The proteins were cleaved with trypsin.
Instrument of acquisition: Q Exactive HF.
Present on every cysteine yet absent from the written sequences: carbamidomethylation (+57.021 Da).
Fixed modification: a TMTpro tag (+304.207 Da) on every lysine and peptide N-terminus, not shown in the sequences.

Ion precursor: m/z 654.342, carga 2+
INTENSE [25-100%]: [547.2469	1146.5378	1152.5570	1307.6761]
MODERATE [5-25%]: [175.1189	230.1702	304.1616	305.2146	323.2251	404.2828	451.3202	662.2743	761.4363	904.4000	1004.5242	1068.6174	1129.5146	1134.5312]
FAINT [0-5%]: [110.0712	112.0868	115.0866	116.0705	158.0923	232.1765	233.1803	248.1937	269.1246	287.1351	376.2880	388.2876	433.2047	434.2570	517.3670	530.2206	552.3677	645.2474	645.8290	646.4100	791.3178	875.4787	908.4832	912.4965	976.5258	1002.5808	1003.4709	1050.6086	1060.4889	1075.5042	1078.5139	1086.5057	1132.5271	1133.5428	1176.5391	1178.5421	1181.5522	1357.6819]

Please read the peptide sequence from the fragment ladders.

From precursor m/z 654.342 and charge 2+, the neutral mass comes to 1306.669 Da.

The y series goes from the C-terminus, and its starting value is water plus a proton (19.018):
y1 175.1189: +156.1011 = R
y2 304.1616: +129.0427 = E
y3 433.2047: +129.0431 = E
y4 547.2469: +114.0422 = N
y5 662.2743: +115.0274 = D
y6 791.3178: +129.0435 = E
y7 904.4000: +113.0822 = L/I
What is left from the last y ion to MH+: 403.28 = V with the terminal +304.21

b series, N-terminal residue first, counted from a proton (1.007):
b1 404.2828: +403.2755 = V with the terminal +304.21
b2 517.3670: +113.0842 = L/I
b3 646.4100: +129.0430 = E
b4 761.4363: +115.0263 = D
b5 875.4787: +114.0424 = N
b6 1004.5242: +129.0455 = E
Gap between the last b ion and the whole peptide (MH+, less water): 285.14 = perhaps E + R, or V + W (order unknown)

So the match is VLEDNEER, and its mass works out to 1306.669 Da. Note that the steps do not separate L from I.

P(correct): 0.99
Peaks accounted for: 175.12 y1+, 304.16 y2+, 433.20 y3+, 547.25 y4+, 662.27 y5+, 791.32 y6+, 904.40 y7+, 404.28 b1+, 517.37 b2+, 646.41 b3+, 761.44 b4+, 875.48 b5+, 1004.52 b6+, 158.09 y1-NH3+, 287.14 y2-NH3+, 530.22 y4-NH3+, 645.25 y5-NH3+, 376.29 a1+, 976.53 a6+, 645.83 precursor-NH3++, 1307.68 precursor+, 112.09 imm(R-NH3), 305.21 intact tag